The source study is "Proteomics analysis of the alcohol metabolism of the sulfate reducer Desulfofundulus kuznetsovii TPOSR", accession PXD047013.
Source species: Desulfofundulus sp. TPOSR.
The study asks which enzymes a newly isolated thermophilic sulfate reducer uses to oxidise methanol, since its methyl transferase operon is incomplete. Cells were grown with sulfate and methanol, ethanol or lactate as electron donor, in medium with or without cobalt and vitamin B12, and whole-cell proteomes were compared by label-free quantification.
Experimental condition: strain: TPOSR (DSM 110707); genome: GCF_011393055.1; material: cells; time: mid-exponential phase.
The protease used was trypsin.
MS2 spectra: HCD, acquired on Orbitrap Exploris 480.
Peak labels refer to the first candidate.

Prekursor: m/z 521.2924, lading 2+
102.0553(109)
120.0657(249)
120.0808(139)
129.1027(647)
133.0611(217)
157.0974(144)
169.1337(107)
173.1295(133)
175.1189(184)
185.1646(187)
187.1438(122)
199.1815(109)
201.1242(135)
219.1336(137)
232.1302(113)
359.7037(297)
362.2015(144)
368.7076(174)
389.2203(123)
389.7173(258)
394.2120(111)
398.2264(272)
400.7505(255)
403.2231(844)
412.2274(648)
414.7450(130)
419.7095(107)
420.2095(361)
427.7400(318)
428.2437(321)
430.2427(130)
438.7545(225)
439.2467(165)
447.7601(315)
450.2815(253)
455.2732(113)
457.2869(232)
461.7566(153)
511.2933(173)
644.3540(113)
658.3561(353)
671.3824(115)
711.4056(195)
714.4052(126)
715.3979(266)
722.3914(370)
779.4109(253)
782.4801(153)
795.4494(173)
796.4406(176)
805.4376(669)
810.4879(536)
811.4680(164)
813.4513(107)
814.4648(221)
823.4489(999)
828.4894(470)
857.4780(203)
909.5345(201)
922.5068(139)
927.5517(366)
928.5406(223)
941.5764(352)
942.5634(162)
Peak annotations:
y_1+ 120.0657
y_2+ 219.1336
y_6+ 644.3540
y_8+ 857.4780
b_5+ 511.2933
b_7+ 722.3914
b_8+ 823.4489
b_8++ 412.2274
b_9+ 922.5068
b_9++ 461.7566
y_1-H2O+ 102.0553
y_2-H2O+ 201.1242
b_8-H2O+ 805.4376
b_8-H2O++ 403.2231
a_2+ 157.0974
a_8+ 795.4494
Leading candidate: SPGRLPNTVT (prob. 99%)
Chemical formula: C44H76N14O15 | Share of listed intensity explained: 33% | Bond coverage: 6 of 9 | Measured neutral mass: 1040.570 Da | Order taken from the database: S1-P2, G3-R4, P6-N7